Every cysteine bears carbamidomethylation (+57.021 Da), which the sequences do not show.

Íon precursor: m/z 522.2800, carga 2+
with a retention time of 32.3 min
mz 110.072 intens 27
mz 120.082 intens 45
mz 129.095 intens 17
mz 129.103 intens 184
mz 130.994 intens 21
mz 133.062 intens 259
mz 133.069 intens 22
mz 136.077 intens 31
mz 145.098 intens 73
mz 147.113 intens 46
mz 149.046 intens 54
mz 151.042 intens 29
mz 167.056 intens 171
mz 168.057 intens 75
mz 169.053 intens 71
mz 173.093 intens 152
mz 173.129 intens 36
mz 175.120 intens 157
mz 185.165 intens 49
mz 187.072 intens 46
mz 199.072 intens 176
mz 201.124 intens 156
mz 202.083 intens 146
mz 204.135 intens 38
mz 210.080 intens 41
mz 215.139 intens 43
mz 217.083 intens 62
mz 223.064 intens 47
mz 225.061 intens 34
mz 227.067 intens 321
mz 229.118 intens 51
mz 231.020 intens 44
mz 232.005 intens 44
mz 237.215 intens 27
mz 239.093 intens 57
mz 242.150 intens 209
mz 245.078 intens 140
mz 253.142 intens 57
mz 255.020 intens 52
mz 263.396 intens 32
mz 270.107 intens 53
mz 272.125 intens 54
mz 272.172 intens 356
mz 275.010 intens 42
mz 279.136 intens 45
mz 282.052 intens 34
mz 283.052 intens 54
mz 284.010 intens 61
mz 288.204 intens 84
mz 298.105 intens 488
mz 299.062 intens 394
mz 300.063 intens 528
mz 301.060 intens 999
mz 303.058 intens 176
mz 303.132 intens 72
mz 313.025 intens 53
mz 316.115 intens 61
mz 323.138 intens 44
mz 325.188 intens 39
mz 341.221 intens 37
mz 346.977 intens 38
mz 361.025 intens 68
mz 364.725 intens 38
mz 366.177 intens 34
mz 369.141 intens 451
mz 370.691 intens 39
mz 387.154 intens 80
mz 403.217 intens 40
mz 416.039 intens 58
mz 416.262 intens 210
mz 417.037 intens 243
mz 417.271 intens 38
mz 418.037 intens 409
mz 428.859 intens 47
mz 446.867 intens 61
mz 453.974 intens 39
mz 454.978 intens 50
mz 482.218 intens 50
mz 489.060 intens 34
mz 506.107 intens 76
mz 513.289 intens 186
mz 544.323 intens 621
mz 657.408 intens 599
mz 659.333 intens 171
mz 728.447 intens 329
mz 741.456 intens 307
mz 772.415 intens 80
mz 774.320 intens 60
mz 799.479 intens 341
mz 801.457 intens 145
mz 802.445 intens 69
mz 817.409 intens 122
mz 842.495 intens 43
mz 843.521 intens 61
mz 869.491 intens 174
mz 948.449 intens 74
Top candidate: [Acetyl]-SDAALQQLR
ID confidence: 99%
Chemical formula: C43H74N14O16; Precursor mass error: +4.5 ppm; Order not fixed by the main ion series: S1-D2
Assignments:
  544.32 y4+
  657.41 y5+
  298.11 b3-H2O+
  369.14 b4-H2O+
  799.48 y7+
  728.45 y6+
  227.07 b2-H2O+
  416.26 y3+
  175.12 y1+
  245.08 b2+
  288.20 y2+
  387.15 b4+
  217.08 a2+
  316.12 b3+
  364.73 y6++

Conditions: The sample under study is from Homo sapiens. Enzyme: trypsin. Fragmentation was carried out by HCD.